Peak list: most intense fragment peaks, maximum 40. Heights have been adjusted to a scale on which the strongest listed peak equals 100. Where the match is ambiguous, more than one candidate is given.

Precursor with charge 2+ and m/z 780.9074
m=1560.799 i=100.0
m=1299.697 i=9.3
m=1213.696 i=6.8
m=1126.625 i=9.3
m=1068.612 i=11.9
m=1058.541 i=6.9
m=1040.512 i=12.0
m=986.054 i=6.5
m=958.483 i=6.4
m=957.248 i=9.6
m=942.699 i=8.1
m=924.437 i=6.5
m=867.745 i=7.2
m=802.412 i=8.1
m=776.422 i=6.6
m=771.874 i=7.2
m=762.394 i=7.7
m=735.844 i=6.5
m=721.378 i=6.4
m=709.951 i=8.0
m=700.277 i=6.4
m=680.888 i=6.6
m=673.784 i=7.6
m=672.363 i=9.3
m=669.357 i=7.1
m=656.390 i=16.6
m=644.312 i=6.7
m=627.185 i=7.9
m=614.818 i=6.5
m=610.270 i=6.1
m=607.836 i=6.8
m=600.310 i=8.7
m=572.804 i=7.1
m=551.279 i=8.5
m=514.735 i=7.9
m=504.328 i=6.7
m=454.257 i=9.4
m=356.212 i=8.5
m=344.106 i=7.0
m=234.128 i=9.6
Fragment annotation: 656.39 y6, 1068.61 y10, 1299.70 y13 +SSG, 234.13 a2, 1560.80 prec
ID: NFSSGPAMLPAEVLK [60%]

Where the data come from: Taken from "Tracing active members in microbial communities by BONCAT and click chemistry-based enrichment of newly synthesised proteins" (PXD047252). The study covers Saccharomyces cerevisiae and Escherichia coli str. K-12 substr. W3110. The study develops a workflow to enrich newly synthesised proteins labelled by BONCAT (azidohomoalanine) using click chemistry and streptavidin affinity capture for metaproteomics. It was tested on a mixture of AHA-labelled E. coli shifted from glucose to lactose and unlabelled yeast. It was then applied to a laboratory biogas reactor community shifted from glucose to ethanol. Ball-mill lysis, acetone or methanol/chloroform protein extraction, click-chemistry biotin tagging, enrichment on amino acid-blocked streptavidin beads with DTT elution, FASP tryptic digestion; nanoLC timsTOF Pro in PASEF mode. Sample conditions: extract: newly synthesised protein eluate (amino acid-blocked streptavidin beads). Cleavage enzyme: trypsin. Instrument = Bruker Daltonics timsTOF series.